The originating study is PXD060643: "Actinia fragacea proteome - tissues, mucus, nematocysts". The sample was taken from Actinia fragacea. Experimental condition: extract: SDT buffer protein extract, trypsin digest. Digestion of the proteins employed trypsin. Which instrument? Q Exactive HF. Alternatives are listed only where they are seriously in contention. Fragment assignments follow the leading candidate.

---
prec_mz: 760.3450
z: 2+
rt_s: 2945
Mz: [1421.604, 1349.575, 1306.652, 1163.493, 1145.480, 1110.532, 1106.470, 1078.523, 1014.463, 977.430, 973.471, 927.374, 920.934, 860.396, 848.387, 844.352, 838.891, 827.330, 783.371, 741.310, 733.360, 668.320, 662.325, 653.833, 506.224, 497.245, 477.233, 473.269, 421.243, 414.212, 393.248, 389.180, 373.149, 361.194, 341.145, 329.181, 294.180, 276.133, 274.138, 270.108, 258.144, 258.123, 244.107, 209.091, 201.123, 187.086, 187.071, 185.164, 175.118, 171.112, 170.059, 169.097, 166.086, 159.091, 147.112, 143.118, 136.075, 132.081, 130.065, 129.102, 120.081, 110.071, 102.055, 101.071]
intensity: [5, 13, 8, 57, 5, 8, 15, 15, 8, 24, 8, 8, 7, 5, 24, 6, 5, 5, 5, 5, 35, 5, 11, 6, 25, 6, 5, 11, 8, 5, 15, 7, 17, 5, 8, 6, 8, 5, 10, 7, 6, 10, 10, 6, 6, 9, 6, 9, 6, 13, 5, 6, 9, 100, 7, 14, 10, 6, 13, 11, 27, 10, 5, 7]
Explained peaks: {"166.086": "y1", "506.224": "y5", "662.325": "y6", "733.360": "y7", "848.387": "y8", "977.430": "y9", "1106.470": "y10", "1163.493": "y11", "1349.575": "y12", "171.112": "b2", "414.212": "b4", "1014.463": "b9", "1145.480": "y11-H2O", "143.118": "a2", "187.071": "internal GE", "244.107": "internal WG", "258.123": "internal AW", "270.108": "internal PGD", "341.145": "internal PGDA", "373.149": "internal WGE", "102.055": "immonium E", "120.081": "immonium F", "159.091": "immonium W"}
Putative peptide: VAWGEEDARPGDAF
Reliability: 0.99
Modifications: none
Mass error: +1.0 ppm
Matched intensity: 60%
Bond coverage: 9 of 13
Precursor neutral mass: 1518.675 Da
Residues whose order the peaks leave open: V1-A2, P10-A13